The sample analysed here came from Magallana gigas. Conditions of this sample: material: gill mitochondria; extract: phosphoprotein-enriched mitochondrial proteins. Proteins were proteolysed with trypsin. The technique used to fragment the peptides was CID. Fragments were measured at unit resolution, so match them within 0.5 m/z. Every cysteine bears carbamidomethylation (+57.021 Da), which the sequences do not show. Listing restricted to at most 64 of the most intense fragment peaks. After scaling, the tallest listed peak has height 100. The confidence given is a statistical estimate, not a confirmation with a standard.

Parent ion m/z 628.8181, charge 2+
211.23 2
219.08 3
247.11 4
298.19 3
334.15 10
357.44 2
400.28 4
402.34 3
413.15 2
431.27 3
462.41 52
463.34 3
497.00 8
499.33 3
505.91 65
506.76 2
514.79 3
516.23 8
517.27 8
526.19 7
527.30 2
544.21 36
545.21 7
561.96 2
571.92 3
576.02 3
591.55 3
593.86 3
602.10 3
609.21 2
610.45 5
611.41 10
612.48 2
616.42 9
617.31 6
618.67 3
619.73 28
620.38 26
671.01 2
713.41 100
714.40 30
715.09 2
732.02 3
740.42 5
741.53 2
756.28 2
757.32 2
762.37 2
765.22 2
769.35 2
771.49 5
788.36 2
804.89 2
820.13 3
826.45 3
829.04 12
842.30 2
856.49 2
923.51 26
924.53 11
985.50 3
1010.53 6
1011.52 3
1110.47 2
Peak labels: 517.27 y4, 616.42 y5 +V, 713.41 y6 +P, 923.51 y8 +PI, 462.41 y8^2, 1010.53 y9 +S, 505.91 y9^2, 247.11 b2 +DM, 334.15 b3 +S, 431.27 b4 +P, 544.21 b5 +I, 740.42 b7 +PV, 1110.47 b10 +NQQ, 499.33 y4-18, 497.00 y9-18^2, 413.15 b4-18, 526.19 b5-18, 219.08 a2, 516.23 a5, 619.73 prec-18^2, 527.30 b5-18+i, 545.21 b5+i, 714.40 y6+i, 741.53 b7+i, 924.53 y8+i, 1011.52 y9+i
Match: DMSPIPVNQQK
Estimated confidence: 0.99
PTMs: none
Calculated mass: 1255.6231 Da
Precursor mass error: -1.1 ppm
Intensity explained: 75%
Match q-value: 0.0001
Neutral mass: 1255.622 Da
Order not fixed by the main ion series: D1-M2, N8-Q10